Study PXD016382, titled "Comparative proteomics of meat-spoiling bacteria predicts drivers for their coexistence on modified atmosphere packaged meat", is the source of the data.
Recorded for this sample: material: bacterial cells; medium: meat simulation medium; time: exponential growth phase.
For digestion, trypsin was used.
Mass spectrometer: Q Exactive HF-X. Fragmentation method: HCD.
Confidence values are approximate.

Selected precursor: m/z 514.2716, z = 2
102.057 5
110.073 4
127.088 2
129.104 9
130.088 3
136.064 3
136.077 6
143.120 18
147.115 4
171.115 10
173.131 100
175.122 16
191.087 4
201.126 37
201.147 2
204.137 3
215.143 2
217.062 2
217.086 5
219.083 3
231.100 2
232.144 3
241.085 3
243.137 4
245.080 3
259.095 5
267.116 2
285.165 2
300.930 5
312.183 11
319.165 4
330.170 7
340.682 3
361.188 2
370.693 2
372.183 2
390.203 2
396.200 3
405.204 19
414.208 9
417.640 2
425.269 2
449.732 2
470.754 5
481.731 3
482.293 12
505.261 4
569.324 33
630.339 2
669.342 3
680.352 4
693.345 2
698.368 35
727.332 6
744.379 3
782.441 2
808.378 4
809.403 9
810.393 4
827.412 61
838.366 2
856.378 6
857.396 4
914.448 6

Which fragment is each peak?
y1 +R at 175.122, y2 +H at 312.183, y3 +I at 425.269, y4 +G at 482.293, y5 +S at 569.324, y5^2 at 285.165, y6 +E at 698.368, y7 +E at 827.412, y7^2 at 414.208, y8^2 +L at 470.754, b2 +SL at 201.126, b3 +E at 330.170, y6-H2O at 680.352, y6-H2O^2 at 340.682, y7-H2O at 809.403, y7-NH3 at 810.393, y7-H2O^2 at 405.204, a2 at 173.131, parent-H2O^2 at 505.261, internal GI-CO at 143.120, internal GI at 171.115, internal LE-CO at 215.143, internal ES at 217.086, internal EE-CO at 231.100, internal EE-H2O at 241.085, internal LE at 243.137, internal EE at 259.095, internal LEE at 372.183, imm. E at 102.057, imm. H at 110.073

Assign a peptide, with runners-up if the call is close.
1) SLEESGIHR (0.99)